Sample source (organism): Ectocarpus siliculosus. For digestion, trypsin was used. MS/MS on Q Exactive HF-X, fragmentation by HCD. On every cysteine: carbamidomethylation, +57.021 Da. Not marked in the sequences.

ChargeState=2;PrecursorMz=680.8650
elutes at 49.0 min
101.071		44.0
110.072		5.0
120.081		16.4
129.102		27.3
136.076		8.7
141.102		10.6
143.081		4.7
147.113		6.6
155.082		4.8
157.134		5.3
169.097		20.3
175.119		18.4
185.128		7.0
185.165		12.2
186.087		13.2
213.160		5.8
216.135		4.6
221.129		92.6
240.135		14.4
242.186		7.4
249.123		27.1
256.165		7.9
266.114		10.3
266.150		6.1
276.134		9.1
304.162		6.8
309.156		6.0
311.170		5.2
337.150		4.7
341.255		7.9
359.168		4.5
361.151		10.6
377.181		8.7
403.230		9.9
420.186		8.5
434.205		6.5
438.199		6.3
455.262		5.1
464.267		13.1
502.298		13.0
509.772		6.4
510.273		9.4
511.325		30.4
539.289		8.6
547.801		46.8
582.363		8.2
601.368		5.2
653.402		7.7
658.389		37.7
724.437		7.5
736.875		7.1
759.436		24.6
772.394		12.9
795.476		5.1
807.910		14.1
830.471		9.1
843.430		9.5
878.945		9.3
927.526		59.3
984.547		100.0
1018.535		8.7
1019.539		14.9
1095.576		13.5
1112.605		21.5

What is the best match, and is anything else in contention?
TFQGPATGVVVER (confident)

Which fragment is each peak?
- 101.071: Imm-Q
- 120.081: Imm-F
- 141.102: internal-PA-CO
- 155.082: internal-GP
- 169.097: internal-PA
- 175.119: y1
- 186.087: internal-QG
- 221.129: a2
- 249.123: b2
- 256.165: internal-GVV
- 276.134: internal-FQ
- 304.162: y2
- 359.168: b3-H2O
- 377.181: b3
- 403.230: y3
- 434.205: b4
- 455.262: y9-H2O++
- 464.267: y9++
- 502.298: y4
- 547.801: y11-H2O++
- 601.368: y5
- 658.389: y6
- 759.436: y7
- 830.471: y8
- 927.526: y9
- 984.547: y10
- 1095.576: y11-NH3
- 1112.605: y11

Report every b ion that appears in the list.
b2, b3 and b4.

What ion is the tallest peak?
The identity of the m/z 984.547 peak is y10: the last 10 residues (GPATGVVVER), charge 1+.